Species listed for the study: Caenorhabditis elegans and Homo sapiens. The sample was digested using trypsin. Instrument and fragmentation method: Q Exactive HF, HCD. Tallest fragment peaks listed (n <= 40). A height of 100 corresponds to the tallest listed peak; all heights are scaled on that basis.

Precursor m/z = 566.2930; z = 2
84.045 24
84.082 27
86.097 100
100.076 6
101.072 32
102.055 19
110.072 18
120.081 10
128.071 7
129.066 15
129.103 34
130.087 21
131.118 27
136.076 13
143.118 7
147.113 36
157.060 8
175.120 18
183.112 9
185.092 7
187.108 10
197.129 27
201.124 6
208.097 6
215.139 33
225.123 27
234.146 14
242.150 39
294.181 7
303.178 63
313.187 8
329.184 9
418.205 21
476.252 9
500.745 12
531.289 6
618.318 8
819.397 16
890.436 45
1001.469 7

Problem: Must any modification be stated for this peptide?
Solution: Yes. To report: deamidation on N8.

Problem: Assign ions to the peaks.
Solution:
m/z 175.120: y(1)
m/z 303.178: y(3)
m/z 418.205: y(4)
m/z 531.289: y(5)
m/z 618.318: y(6)
m/z 819.397: y(8)
m/z 890.436: y(9)
m/z 242.150: b(2)
m/z 313.187: b(3)
m/z 1001.469: y(10)-NH3
m/z 500.745: y(10)-H2O^2
m/z 225.123: b(2)-NH3
m/z 129.066: int AG
m/z 183.112: int SL-H2O
m/z 201.124: int SL
m/z 84.045: Q-NH3 immonium
m/z 86.097: L/I immonium
m/z 101.072: Q immonium

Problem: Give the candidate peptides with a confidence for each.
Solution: IQASNSLN(deam)AGR, almost certain

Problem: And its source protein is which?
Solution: V-type proton ATPase subunit E (vha-8, Q95X44, Caenorhabditis elegans), residues 70 to 80.

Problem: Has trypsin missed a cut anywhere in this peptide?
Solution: No missed cleavages.